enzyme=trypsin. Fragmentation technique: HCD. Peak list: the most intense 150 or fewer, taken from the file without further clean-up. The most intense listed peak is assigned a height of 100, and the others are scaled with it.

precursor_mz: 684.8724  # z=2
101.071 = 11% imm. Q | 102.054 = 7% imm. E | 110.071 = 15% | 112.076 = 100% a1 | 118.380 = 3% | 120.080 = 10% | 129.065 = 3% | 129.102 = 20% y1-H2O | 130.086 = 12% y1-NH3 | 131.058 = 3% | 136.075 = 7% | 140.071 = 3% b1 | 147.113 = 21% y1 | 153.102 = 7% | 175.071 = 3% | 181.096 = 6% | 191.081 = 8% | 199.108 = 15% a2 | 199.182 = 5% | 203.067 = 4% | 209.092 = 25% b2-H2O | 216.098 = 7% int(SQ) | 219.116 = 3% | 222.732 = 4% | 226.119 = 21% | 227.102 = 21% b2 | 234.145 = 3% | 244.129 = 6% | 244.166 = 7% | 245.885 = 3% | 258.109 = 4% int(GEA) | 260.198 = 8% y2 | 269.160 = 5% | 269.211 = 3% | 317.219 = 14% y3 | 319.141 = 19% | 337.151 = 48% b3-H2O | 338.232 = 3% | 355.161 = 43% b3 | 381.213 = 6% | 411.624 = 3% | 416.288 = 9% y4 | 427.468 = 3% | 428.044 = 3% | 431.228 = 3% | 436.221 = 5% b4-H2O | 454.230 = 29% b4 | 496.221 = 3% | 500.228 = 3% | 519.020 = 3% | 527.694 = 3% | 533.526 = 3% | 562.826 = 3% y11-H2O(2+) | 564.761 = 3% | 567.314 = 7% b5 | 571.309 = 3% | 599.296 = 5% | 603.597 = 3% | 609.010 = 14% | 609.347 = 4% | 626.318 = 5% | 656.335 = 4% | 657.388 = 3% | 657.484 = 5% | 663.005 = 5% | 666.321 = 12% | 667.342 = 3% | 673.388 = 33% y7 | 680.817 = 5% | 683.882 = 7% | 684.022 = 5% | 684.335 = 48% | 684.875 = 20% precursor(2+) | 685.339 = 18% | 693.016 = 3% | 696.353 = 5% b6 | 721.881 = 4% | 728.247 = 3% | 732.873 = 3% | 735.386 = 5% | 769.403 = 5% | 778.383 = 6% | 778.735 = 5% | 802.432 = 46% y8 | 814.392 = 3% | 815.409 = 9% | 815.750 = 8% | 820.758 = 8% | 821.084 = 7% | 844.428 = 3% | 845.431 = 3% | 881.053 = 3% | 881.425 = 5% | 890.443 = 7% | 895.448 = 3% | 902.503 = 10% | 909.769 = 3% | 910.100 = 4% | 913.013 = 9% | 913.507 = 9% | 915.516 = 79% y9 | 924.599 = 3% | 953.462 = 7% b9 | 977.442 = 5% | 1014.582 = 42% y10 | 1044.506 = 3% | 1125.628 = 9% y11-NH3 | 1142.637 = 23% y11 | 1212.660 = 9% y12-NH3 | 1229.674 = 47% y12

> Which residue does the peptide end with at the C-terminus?
K = lysine.

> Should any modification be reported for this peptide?
Yes, the peptide carries acetylation on the N-terminus.

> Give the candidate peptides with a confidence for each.
(ac)-PSQVLEGEAVGIK, firm, 99%

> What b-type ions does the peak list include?
b1, b2, b3, b4, b5, b6 and b9.

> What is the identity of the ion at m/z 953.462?
That's b9 at m/z 953.462, in other words the first 9 residues (PSQVLEGEA), charge 1+.